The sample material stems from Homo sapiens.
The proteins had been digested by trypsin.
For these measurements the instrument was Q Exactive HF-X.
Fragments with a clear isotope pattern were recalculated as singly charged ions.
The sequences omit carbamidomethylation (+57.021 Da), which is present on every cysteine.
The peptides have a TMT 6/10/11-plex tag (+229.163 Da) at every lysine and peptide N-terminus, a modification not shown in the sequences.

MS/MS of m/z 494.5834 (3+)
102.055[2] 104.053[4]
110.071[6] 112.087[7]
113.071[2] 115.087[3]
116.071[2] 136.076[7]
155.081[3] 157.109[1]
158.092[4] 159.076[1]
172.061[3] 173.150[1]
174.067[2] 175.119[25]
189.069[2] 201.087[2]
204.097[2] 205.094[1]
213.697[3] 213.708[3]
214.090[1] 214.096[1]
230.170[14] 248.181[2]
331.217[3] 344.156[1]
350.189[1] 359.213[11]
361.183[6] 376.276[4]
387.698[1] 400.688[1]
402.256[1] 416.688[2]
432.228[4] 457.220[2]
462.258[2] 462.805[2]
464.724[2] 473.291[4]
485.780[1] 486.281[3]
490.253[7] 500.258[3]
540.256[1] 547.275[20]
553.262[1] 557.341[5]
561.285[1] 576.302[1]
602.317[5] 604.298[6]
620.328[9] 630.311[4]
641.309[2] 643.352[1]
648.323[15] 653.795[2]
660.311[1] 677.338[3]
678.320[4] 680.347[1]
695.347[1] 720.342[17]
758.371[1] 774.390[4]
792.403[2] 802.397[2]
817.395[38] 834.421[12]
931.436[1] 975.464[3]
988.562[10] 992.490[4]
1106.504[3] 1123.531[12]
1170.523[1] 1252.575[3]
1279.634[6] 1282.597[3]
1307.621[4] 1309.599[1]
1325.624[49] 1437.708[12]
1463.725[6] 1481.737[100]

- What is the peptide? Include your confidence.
  EMGTPGYRGER
Reliability: 0.99

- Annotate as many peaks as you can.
  1481.74 p | 817.40 y(7)-NH3 | 175.12 y(1) | 547.28 b(3) | 720.34 y(6)-NH3 | 648.32 b(4) | 230.17 whole tag | 834.42 y(7) | 1123.53 y(10) | 359.21 b(1) | 620.33 a(4) | 136.08 immonium Y | 490.25 b(2) | 112.09 immonium R-NH3 | 361.18 y(3) | 1279.63 a(10) | 630.31 b(4)-H2O | 1307.62 b(10) | 104.05 immonium M | 992.49 y(9) | 158.09 y(1)-NH3 | 331.22 a(1) | 500.26 y(4)-NH3 | 975.46 y(9)-NH3 | 1106.50 y(10)-NH3 | 802.40 b(6) | 102.06 immonium E | 462.26 a(2) | 660.31 int PGYRGE | 680.35 y(5) | 157.11 y(1)-H2O | 344.16 y(3)-NH3 | 553.26 y(10)-H2O++ | 561.29 b(8)++

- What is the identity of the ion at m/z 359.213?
  m/z 359.213 is identified as b(1), representing the first residue (E), charge 1+.

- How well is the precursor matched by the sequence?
  Computed m/z 494.5838, giving -0.8 ppm error.

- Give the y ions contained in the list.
  y1, y3, y5, y7, y9 and y10.

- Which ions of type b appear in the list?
  b1, b2, b3, b4, b6, b8 and b10.